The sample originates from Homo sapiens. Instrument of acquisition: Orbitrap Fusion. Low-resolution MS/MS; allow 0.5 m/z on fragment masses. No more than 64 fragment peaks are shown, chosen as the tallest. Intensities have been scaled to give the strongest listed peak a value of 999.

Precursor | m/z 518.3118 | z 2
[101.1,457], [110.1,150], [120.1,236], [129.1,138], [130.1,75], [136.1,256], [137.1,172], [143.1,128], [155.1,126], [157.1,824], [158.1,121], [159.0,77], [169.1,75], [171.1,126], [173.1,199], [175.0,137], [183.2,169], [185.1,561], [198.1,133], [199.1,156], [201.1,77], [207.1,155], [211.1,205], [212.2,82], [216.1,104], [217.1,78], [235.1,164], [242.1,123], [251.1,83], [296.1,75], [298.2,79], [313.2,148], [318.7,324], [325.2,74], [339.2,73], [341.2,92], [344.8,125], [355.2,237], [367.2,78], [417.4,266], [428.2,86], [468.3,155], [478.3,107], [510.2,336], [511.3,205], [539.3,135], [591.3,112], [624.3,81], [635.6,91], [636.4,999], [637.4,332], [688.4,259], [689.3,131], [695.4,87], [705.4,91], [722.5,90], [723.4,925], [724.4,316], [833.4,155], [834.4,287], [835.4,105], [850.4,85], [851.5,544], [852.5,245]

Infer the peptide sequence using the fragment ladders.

Precursor neutral mass is 1034.609 Da (m/z 518.3118, charge state 2+).

y series, reading in from the C-terminus, initial value water plus a proton (19.018):
y ion 298.2: +279.2 = a gap (residues unknown)
y ion 355.2: +57.0 = G
y ion 468.3: +113.1 = L/I
y ion 539.3: +71.0 = A
y ion 636.4: +97.1 = P
y ion 723.4: +87.0 = S
y ion 851.5: +128.1 = K/Q
Intact peptide (MH+) less the final y ion: 184.1 = a gap (could be A + L/I, or P + S, in either order)

So far the sequence reads <gap 184.1>(K/Q)SPALG<gap 279.2>, with masses in place of the unread parts. L is written for L/I.

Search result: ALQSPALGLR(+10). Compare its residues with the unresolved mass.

- AL: calculated 184.121, observed 184.1
- LR(+10): calculated 279.193, observed 279.2
Calculated mass 1034.611 Da; observed 1034.609 Da.

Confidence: 99%
Assigned peaks:
298.2 → y2
355.2 → y3
468.3 → y4
539.3 → y5
636.4 → y6
318.7 → y6 2+
723.4 → y7
851.5 → y8
313.2 → b3
705.4 → y7-H2O
296.1 → b3-NH3
157.1 → a2
185.1 → y1 or b2
833.4 → b9-H2O or y8-H2O
834.4 → b9-NH3 or y8-NH3
510.2 → prec-NH3 2+
637.4 → y6 M+1
724.4 → y7 M+1
852.5 → y8 M+1